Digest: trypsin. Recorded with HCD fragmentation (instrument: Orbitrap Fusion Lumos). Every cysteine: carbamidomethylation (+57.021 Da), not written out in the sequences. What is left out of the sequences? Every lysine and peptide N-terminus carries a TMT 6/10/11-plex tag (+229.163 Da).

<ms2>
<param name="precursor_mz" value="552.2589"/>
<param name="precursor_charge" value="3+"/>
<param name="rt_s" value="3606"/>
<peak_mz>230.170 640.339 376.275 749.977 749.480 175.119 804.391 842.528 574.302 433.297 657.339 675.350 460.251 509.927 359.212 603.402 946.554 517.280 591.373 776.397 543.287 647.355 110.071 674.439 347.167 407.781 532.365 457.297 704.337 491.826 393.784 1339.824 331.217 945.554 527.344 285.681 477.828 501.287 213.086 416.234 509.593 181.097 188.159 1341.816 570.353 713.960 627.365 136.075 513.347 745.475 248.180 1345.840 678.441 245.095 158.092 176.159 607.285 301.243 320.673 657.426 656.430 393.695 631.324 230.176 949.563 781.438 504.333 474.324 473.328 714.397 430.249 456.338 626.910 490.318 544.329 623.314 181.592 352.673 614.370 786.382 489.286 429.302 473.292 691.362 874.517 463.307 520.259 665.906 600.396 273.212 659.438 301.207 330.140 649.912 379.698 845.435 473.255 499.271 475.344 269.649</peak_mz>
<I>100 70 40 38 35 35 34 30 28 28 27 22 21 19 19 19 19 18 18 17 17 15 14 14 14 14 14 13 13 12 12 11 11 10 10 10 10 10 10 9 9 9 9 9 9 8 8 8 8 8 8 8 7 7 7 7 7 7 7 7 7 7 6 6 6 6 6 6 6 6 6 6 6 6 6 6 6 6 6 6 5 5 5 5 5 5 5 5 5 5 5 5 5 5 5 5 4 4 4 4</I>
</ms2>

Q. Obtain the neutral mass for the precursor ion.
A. 1653.755 Da [(m/z − 1.00728) × 3].

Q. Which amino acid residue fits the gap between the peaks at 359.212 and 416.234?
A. The match is glycine (G): gap 57.022, residue mass 57.021.

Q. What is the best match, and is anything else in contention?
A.
- EGTGTEM(ox)PM(ox)IGDR | 99%

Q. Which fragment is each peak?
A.
- tag ion, 230.170
- y6-CH4SO, 640.339
- y1, 175.119
- b6, 804.391
- b4, 574.302
- b5-H2O, 657.339
- b5, 675.350
- y4, 460.251
- b1, 359.212
- b3, 517.280
- a6, 776.397
- y5-CH4SO, 543.287
- a5, 647.355
- y3, 347.167
- y6, 704.337
- a1, 331.217
- b2, 416.234
- y1-NH3, 158.092
- y5, 607.285
- y6-CH4SO²⁺, 320.673
- y6²⁺, 352.673
- b6-H2O, 786.382
- a3, 489.286
- y3-NH3, 330.140
- b3-H2O, 499.271

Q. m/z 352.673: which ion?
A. m/z: 352.673 | Ion: y6²⁺ | Description: the last 6 residues (PMIGDR), charge 2+